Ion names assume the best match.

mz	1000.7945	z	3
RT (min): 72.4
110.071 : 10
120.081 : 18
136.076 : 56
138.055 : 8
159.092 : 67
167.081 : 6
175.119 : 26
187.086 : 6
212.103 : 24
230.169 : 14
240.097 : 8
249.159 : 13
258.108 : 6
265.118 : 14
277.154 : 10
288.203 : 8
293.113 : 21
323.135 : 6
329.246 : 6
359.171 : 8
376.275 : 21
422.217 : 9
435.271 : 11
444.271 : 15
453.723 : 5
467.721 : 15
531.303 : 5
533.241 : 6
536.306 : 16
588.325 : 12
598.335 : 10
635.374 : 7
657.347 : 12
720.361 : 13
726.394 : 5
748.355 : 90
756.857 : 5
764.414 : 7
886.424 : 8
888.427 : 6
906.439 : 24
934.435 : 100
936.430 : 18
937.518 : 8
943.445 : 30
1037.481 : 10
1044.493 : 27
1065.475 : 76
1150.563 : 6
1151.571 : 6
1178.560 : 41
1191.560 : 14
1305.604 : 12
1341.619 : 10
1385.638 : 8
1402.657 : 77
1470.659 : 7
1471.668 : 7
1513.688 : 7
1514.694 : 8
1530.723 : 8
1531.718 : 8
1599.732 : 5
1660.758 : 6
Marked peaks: 175.119 y1, 288.203 y2, 435.271 y3, 598.335 y4, 726.394 y5, 886.424 y6, 943.445 y7, 1044.493 y8, 1191.560 y9, 1305.604 y10, 1402.657 y11, 1530.723 y12, 531.303 b3, 748.355 b5, 934.435 b6, 1065.475 b7, 1178.560 b8, 1341.619 b9, 1470.659 b10, 1385.638 y11-NH3, 1513.688 y12-NH3, 756.857 y12-H2O²⁺, 906.439 a6, 1037.481 a7, 1150.563 a8, 212.103 PN internal, 240.097 EQ-H2O internal, 249.159 LY-CO internal, 258.108 EQ internal, 265.118 YE-CO internal, 277.154 LY internal, 293.113 YE internal, 359.171 PNF internal, 120.081 F immonium, 136.076 Y immonium, 159.092 W immonium, 230.169 intact tag, 1151.571 a8 isotope, 1471.668 b10 isotope, 1514.694 y12-NH3 isotope, 1531.718 y12 isotope
Candidate: (+229.16)-VDSGC(+57.02)WMLYEQPNFTGC(+57.02)QYFLR
Match confidence: 0.99
Modifications: a TMT 6/10/11-plex tag on the N-terminus, carbamidomethylation on C5 and carbamidomethylation on C17
Elemental formula: C132[13C]4H195N32[15N]O38S3
Source protein: Gamma-crystallin D (Crygd, P04342)
Order not fixed by the main ion series: V1-S3, G4-C5

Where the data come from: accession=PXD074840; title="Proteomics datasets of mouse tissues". The biological source of the sample is Mus musculus. Conditions of this sample: strain: C57BL/6N; sex: male and female mixed in TMT set. The proteins were cleaved with trypsin. Which instrument and fragmentation? Orbitrap Exploris 240 and HCD.